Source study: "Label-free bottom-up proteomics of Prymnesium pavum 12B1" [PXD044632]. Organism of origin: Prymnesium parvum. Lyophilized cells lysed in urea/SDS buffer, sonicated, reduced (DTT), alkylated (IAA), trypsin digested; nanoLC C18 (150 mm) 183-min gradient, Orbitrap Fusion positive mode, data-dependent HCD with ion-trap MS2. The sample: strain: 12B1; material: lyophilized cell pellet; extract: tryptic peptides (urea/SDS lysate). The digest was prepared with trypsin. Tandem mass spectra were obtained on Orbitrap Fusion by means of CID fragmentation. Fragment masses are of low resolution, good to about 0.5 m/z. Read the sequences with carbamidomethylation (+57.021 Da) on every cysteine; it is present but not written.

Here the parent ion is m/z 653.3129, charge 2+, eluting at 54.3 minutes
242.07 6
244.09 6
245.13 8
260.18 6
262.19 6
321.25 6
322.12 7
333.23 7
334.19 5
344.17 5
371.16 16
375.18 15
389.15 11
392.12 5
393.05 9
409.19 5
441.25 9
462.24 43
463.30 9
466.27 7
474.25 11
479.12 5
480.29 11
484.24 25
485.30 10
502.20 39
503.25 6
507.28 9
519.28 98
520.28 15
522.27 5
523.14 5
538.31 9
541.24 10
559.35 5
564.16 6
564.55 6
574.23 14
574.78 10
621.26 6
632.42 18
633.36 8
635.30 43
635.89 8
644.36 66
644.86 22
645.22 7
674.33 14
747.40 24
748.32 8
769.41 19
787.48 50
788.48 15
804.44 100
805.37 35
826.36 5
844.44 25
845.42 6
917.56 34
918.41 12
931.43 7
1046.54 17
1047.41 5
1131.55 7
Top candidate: SATELGDIGSAER
Reliability: near certain
Modified residues: none
Monoisotopic mass: 1304.6208 Da
Intensity explained: 78%
Bonds covered: 10 of 12
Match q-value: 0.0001
Species: Prymnesium parvum
What each peak is:
m/z 804.44: y8
m/z 519.28: y5
m/z 644.36: prec-H2O++
m/z 787.48: b8
m/z 462.24: y4
m/z 502.20: b5
m/z 805.37: y8 13C
m/z 917.56: y9
m/z 484.24: b5-H2O
m/z 844.44: b9
m/z 747.40: y7
m/z 769.41: b8-H2O
m/z 632.42: y6
m/z 1046.54: y10
m/z 371.16: b4-H2O
m/z 520.28: y5 13C
m/z 375.18: y3
m/z 788.48: b8 13C
m/z 574.23: y11++
m/z 674.33: b7
m/z 918.41: y9 13C
m/z 389.15: b4
m/z 474.25: a5
m/z 541.24: b6-H2O
m/z 485.30: b5-H2O 13C
m/z 463.30: y4 13C
m/z 748.32: y7 13C
m/z 633.36: y6 13C
m/z 1131.55: b12
m/z 931.43: b10
m/z 503.25: b5 13C
m/z 242.07: b3-H2O
m/z 845.42: b9 13C
m/z 260.18: b3
m/z 1047.41: y10 13C
m/z 826.36: b9-H2O
m/z 559.35: b6